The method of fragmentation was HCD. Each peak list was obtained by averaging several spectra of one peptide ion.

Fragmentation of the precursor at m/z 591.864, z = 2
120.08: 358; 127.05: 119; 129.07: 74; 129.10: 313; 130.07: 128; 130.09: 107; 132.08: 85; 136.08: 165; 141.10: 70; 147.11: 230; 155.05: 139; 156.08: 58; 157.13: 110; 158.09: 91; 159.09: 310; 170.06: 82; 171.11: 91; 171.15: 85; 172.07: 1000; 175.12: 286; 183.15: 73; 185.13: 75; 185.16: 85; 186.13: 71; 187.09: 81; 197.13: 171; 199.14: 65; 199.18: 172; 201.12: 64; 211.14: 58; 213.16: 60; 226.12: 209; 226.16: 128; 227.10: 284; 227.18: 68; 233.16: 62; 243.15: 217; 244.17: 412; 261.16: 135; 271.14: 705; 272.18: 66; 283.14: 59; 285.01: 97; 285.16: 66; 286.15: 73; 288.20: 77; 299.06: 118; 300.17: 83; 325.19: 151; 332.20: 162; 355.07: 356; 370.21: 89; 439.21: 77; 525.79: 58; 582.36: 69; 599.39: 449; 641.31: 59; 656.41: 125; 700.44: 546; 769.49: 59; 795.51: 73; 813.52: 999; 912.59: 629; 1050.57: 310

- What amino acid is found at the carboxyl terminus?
  R = arginine.

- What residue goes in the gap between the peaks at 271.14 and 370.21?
  The spacing comes out at 99.07. That corresponds to valine (V), residue mass 99.07.

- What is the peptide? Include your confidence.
  GNVVLTPTILR
Confidence: 99%

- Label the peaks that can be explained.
  b2 = 172.07, y7 = 813.52, b3 = 271.14, y8 = 912.59, y6 = 700.44, y5 = 599.39, y1 = 175.12, a3 = 243.15, internal IL-CO = 199.18, b2-NH3 = 155.05, y1-NH3 = 158.09, b4 = 370.21, internal VL-CO = 185.16, internal VV-CO = 171.15, y2 = 288.20, y7-H2O = 795.51, y5-NH3 = 582.36, internal IL = 227.18, internal VV = 199.14, internal VL = 213.16

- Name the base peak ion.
  Peak at m/z 172.07, assigned b2: the first 2 residues (GN), charge 1+.